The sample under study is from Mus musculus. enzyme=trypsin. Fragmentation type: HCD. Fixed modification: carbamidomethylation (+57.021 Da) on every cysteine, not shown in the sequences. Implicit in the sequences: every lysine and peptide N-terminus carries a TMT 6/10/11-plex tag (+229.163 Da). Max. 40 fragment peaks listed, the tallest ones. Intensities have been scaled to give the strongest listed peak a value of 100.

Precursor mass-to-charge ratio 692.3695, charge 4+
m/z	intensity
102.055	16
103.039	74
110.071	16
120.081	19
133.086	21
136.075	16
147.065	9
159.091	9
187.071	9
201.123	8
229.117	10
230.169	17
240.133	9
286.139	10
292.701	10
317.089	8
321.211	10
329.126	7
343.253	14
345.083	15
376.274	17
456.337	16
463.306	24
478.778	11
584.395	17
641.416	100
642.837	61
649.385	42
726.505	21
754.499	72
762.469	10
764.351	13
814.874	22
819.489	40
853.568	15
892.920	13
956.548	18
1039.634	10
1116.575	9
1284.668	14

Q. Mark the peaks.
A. immonium E at 102.06; immonium H at 110.07; immonium Y at 136.08; immonium W at 159.09; EG internal at 187.07; VT internal at 201.12; VE internal at 229.12; whole tag at 230.17; VEG internal at 286.14; TY[+79.9663]-28 internal at 317.09; PAC internal at 329.13; b(1) at 343.25; TY[+79.9663] internal at 345.08; y(1) at 376.27; b(2) at 456.34; y(2) at 463.31; y(6)^2+ at 478.78; b(3) at 584.40; b(4) at 641.42; y(9)^2+ at 642.84; y(3) at 649.39; a(5) at 726.51; b(5) at 754.50; y(4) at 762.47; y(10)^2+ at 764.35; y(11)^2+ at 814.87; y(5) at 819.49; b(6) at 853.57; y(13)^2+ at 892.92; y(6) at 956.55; b(8) at 1039.63; y(7) at 1116.58; y(9) at 1284.67

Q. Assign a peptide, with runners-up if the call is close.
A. ILQGLVEGVTY[+79.9663]PACHGIWSK, probability 0.90